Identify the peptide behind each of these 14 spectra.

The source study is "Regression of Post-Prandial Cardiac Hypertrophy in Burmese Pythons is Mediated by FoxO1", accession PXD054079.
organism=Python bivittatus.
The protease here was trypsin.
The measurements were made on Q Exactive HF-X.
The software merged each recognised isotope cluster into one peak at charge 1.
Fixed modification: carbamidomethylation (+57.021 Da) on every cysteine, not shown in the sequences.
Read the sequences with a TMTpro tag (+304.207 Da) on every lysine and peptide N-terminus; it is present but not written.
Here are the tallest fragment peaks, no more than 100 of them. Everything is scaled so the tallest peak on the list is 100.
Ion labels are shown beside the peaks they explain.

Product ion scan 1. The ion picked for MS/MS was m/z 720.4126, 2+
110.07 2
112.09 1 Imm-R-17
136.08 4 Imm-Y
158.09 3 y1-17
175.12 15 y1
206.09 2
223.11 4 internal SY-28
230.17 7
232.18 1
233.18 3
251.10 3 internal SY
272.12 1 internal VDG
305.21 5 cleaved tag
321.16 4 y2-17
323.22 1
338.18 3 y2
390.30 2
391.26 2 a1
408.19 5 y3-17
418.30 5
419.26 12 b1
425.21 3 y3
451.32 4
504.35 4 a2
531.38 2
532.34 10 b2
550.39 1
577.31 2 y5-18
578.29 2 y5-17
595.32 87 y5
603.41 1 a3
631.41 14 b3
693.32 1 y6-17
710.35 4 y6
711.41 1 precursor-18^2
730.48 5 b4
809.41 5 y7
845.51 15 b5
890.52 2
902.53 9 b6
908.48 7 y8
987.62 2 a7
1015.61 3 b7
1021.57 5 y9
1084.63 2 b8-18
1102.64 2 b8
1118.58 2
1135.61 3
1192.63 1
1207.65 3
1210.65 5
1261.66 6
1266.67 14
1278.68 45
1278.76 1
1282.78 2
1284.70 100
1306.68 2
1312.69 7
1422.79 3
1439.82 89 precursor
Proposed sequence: NIVVDGISYR
Confidence: near certain, 99%
Not ruled out: none in contention
Chemical formula: C58[13C]7H107N15[15N]2O19 | Precursor error: +0.1 ppm | Intensity explained: 60%

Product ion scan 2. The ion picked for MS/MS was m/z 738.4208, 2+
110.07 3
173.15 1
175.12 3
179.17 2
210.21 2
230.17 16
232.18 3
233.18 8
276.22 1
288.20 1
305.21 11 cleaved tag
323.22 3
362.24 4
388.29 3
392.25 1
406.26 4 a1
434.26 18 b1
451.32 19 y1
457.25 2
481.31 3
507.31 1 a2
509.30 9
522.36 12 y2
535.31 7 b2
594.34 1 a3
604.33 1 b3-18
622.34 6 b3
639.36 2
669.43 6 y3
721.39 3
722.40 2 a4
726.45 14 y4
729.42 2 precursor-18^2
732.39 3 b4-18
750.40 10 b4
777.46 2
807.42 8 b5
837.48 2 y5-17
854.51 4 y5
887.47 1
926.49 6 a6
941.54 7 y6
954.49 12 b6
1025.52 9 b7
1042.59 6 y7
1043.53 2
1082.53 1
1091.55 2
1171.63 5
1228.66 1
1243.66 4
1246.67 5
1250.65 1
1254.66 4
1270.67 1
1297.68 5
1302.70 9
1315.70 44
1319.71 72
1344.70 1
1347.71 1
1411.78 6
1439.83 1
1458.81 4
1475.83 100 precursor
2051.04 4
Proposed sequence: ETSQGFAK
Confidence: near certain, 99%
Not ruled out: none in contention
Chemical formula: C53[13C]14H108N12[15N]4O20 | Precursor error: -0.4 ppm | Intensity explained: 52%

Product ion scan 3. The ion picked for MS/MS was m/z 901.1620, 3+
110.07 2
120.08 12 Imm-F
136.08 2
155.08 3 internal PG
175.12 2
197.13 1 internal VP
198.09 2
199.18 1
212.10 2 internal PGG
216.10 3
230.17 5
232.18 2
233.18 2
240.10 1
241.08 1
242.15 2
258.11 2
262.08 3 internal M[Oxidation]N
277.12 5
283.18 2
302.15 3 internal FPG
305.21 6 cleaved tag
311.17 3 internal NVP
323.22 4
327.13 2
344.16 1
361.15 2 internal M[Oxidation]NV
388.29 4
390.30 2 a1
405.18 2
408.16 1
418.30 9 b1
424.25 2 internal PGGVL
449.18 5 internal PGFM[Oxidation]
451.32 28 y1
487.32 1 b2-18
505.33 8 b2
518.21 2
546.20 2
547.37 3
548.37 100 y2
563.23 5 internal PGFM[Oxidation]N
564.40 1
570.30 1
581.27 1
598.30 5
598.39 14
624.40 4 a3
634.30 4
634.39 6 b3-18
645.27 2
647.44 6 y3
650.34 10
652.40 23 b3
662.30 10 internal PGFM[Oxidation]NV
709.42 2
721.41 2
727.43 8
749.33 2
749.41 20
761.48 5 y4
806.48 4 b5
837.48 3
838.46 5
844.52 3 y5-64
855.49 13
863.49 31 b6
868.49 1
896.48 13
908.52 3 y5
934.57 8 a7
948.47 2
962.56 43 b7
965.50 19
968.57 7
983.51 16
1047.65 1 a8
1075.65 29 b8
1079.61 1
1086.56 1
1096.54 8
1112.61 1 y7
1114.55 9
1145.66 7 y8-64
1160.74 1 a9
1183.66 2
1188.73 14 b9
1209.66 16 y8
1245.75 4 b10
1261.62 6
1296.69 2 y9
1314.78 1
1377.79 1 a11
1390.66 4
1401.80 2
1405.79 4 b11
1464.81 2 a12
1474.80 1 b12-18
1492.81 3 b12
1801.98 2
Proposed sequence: LSFPGGVLIGCSPGFM[Oxidation]NVPK
Confidence: near certain, 99%
Not ruled out: none in contention
Chemical formula: C111[13C]14H199N25[15N]4O32S2 | Precursor error: +0.5 ppm | Intensity explained: 64%

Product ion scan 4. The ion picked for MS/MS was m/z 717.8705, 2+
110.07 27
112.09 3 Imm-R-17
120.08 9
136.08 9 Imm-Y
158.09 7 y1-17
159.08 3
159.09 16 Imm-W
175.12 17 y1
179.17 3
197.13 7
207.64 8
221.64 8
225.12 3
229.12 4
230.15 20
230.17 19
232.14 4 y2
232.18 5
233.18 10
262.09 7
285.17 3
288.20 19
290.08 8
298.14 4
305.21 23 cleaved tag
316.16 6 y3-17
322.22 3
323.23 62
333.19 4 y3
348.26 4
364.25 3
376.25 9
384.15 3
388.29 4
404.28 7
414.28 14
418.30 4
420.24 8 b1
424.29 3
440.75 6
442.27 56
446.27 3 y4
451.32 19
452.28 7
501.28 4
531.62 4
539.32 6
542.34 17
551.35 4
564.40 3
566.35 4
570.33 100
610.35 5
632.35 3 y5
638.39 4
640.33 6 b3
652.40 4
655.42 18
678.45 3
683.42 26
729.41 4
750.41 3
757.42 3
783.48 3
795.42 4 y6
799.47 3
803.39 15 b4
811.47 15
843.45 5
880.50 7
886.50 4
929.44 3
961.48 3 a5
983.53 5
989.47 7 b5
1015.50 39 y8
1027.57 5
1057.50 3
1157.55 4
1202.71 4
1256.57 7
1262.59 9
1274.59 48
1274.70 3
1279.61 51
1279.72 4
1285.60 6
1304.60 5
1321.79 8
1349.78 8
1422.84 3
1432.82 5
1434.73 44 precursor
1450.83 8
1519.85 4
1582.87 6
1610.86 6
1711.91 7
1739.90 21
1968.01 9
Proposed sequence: DGYYWITGR
Confidence: very likely, 90%
Not ruled out: none in contention
Chemical formula: C61[13C]7H96N14[15N]2O18 | Precursor error: +0.0 ppm | Intensity explained: 20%

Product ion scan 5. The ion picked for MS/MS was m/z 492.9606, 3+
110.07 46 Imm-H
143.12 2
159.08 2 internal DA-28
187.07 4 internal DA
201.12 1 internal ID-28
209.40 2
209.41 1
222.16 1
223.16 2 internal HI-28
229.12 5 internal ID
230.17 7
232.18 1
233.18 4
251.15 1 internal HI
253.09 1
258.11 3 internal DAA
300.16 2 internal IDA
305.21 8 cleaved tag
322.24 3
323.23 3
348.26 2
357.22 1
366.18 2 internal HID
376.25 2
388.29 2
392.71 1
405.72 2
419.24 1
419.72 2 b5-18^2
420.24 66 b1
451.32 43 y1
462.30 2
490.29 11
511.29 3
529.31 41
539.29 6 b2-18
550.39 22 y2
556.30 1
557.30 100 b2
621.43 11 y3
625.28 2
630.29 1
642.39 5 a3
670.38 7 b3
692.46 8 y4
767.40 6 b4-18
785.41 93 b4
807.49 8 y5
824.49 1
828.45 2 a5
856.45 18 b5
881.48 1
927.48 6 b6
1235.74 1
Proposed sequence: DHIDAAVK
Confidence: near certain, 99%
Not ruled out: none in contention
Chemical formula: C53[13C]14H111N13[15N]4O19 | Precursor error: +0.4 ppm | Intensity explained: 82%

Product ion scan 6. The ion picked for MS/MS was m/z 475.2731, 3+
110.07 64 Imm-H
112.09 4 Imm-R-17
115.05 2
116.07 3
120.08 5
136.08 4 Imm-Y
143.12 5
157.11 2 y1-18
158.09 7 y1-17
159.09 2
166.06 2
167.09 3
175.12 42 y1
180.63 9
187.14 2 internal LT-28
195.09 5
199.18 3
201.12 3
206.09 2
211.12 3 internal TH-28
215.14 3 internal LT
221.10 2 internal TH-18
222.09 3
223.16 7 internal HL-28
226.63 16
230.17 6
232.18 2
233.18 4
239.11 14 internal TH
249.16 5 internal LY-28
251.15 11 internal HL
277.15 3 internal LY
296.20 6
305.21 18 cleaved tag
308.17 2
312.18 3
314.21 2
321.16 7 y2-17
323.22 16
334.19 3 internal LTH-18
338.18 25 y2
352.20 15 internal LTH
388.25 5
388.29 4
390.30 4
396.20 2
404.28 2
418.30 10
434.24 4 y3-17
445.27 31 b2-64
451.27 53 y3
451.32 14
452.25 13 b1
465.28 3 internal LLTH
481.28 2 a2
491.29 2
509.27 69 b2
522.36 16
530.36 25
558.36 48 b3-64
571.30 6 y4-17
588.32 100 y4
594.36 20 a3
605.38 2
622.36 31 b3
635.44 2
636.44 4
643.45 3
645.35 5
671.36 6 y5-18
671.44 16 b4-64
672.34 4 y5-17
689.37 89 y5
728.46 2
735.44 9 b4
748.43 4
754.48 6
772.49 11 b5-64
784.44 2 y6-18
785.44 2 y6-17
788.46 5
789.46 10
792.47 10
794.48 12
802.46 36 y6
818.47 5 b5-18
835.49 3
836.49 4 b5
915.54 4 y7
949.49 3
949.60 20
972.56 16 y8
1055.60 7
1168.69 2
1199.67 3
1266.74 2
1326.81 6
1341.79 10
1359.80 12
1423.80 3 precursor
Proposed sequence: M[Oxidation]GLLTHLYR
Confidence: near certain, 99%
Not ruled out: none in contention
Chemical formula: C58[13C]7H107N15[15N]2O16S | Precursor error: -0.2 ppm | Intensity explained: 72%

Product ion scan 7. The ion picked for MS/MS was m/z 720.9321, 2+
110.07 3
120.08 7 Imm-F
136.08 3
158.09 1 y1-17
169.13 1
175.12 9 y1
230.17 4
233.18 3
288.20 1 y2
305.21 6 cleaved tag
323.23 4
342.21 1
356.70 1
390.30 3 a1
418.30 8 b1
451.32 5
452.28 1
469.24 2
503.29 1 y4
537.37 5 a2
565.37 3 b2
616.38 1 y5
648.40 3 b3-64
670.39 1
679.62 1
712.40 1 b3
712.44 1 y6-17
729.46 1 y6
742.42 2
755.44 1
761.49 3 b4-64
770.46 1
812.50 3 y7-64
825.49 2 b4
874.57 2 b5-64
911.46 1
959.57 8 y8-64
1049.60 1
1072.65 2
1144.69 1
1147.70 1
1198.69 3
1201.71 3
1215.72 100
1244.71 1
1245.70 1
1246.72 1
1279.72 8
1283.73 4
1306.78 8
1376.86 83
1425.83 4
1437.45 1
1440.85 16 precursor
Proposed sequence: LFM[Oxidation]LLSQLR
Confidence: very likely, 90%
Not ruled out: none in contention
Chemical formula: C60[13C]7H114N14[15N]2O16S | Precursor error: +0.1 ppm | Intensity explained: 24%

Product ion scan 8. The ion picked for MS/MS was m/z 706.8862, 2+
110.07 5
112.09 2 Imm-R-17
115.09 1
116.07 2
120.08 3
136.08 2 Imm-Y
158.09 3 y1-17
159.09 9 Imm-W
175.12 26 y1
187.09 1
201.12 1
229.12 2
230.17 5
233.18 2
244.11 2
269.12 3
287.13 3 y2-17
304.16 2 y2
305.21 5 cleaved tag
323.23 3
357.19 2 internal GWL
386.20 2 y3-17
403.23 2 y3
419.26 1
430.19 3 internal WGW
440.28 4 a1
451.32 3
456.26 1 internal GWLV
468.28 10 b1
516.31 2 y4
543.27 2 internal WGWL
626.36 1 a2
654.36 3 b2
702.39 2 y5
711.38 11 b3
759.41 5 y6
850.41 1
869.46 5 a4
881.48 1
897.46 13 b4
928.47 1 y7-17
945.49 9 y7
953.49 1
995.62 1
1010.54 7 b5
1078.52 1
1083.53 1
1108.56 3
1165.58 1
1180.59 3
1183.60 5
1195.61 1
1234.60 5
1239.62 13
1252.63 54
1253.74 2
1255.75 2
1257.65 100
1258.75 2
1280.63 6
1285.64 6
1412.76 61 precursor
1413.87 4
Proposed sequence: YWGWLVER
Confidence: near certain, 99%
Not ruled out: none in contention
Chemical formula: C63[13C]7H98N14[15N]2O15 | Precursor error: +0.4 ppm | Intensity explained: 45%

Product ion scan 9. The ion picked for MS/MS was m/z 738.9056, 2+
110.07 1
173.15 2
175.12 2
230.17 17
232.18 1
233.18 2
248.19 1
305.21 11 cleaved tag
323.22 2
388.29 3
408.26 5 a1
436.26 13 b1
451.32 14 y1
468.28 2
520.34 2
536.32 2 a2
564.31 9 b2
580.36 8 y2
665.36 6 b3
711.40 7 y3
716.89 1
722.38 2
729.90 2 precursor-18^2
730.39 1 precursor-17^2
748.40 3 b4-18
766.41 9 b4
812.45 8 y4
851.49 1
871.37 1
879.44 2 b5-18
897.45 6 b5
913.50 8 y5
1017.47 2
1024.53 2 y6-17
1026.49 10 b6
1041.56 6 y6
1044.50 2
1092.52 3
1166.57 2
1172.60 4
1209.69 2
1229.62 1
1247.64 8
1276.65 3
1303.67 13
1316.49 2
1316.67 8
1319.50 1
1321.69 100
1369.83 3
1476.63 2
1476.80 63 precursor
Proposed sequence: MQTTMEK
Confidence: near certain, 99%
Not ruled out: none in contention
Chemical formula: C50[13C]14H111N11[15N]4O19S2 | Precursor error: -0.5 ppm | Intensity explained: 50%

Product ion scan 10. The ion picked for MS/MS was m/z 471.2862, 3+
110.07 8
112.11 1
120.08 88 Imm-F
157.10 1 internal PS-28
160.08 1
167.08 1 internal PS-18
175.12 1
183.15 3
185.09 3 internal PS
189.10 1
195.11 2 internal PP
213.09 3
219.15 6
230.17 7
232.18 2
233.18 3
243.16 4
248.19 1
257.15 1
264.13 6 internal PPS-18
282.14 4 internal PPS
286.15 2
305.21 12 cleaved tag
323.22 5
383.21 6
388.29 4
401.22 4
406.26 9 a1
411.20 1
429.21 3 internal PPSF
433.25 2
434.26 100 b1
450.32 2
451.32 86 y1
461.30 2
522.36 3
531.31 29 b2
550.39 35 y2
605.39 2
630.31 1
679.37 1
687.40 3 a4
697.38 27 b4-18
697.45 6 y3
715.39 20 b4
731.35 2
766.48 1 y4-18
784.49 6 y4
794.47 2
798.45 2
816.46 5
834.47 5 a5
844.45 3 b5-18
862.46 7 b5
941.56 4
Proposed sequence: EPPSFVK
Confidence: near certain, 99%
Not ruled out: none in contention
Chemical formula: C54[13C]14H108N10[15N]4O17 | Precursor error: -0.0 ppm | Intensity explained: 83%

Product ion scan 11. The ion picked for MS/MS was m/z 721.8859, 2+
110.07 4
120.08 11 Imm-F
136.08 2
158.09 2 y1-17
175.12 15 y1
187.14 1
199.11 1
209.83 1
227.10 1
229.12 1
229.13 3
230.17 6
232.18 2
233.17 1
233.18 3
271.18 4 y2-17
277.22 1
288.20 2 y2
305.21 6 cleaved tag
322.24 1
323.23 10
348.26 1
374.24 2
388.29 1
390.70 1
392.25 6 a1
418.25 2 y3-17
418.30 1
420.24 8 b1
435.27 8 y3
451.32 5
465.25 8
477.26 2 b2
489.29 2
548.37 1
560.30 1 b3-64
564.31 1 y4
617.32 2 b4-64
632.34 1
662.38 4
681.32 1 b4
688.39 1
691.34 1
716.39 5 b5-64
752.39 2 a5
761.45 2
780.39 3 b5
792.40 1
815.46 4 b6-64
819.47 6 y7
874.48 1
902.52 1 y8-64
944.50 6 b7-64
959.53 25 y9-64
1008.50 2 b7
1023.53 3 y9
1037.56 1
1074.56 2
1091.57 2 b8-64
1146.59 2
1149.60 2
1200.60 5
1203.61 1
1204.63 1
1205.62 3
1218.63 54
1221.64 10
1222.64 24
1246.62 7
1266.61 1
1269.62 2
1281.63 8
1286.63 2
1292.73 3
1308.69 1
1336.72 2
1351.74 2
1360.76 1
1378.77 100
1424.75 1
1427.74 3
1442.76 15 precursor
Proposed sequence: DGM[Oxidation]GVVEFLR
Confidence: near certain, 99%
Not ruled out: none in contention
Chemical formula: C57[13C]7H104N14[15N]2O19S | Precursor error: +0.9 ppm | Intensity explained: 32%

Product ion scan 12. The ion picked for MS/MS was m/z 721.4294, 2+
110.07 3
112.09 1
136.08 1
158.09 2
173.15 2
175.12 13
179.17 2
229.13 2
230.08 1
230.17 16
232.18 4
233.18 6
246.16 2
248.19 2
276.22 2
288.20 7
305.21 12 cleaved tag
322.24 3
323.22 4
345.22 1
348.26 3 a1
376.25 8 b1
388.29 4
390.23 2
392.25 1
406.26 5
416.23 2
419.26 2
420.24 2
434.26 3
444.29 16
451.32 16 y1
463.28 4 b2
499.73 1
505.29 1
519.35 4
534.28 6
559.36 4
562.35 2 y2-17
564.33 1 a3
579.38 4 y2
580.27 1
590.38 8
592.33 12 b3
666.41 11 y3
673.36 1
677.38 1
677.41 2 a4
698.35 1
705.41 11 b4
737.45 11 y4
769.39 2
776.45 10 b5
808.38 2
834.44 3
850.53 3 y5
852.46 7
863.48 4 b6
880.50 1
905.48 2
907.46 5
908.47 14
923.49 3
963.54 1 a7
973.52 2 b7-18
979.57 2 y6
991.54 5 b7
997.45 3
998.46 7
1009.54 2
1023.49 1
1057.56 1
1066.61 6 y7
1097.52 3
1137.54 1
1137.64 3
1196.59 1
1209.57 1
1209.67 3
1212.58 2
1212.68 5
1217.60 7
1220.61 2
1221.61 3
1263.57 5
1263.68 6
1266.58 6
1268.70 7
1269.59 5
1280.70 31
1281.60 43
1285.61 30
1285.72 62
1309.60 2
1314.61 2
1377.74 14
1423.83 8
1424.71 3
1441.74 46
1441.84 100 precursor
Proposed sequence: ASEIASQK
Confidence: near certain, 99%
Not ruled out: none in contention
Chemical formula: C50[13C]14H110N12[15N]4O20 | Precursor error: +0.6 ppm | Intensity explained: 32%

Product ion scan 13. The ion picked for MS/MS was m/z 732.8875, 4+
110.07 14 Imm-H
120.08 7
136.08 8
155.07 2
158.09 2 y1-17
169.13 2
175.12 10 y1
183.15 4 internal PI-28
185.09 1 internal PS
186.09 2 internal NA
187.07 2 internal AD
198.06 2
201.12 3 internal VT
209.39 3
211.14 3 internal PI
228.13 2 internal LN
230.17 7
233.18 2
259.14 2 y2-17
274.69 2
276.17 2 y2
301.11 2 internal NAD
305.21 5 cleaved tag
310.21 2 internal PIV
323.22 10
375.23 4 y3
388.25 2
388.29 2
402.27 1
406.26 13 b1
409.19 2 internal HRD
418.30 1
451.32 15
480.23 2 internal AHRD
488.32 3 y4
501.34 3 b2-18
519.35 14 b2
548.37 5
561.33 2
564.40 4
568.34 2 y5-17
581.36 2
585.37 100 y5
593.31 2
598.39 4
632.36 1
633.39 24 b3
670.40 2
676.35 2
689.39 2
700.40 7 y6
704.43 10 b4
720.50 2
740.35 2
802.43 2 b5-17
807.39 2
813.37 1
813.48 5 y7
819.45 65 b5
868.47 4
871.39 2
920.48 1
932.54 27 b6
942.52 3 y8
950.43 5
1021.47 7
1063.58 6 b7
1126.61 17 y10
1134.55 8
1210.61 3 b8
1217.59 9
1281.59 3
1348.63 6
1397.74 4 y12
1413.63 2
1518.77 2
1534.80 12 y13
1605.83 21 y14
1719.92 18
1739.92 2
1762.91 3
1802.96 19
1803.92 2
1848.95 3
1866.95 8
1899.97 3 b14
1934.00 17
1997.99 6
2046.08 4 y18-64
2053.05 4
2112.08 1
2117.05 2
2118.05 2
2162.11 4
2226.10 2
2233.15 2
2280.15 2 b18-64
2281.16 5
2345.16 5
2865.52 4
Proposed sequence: TLNADLMM[Oxidation]LAHRDPSEIDPIVTR
Confidence: very likely, 95%
Not ruled out: none in contention
Chemical formula: C119[13C]7H211N33[15N]2O40S2 | Precursor error: +1.3 ppm | Intensity explained: 62%

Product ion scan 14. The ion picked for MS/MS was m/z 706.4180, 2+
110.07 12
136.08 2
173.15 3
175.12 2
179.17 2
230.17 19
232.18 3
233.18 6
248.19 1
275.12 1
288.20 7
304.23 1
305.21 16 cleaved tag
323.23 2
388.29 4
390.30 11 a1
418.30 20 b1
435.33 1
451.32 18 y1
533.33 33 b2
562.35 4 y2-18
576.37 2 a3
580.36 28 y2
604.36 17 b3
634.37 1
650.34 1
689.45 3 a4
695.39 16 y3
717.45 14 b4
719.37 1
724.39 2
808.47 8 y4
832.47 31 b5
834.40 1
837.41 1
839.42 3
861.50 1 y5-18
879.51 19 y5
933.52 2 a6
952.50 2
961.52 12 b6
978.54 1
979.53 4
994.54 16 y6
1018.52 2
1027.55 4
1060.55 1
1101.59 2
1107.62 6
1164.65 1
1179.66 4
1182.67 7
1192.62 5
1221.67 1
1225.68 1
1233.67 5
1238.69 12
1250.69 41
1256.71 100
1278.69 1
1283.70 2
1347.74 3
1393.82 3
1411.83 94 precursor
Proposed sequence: IDALDEK
Confidence: near certain, 99%
Not ruled out: none in contention
Chemical formula: C50[13C]14H108N10[15N]4O20 | Precursor error: -0.1 ppm | Intensity explained: 56%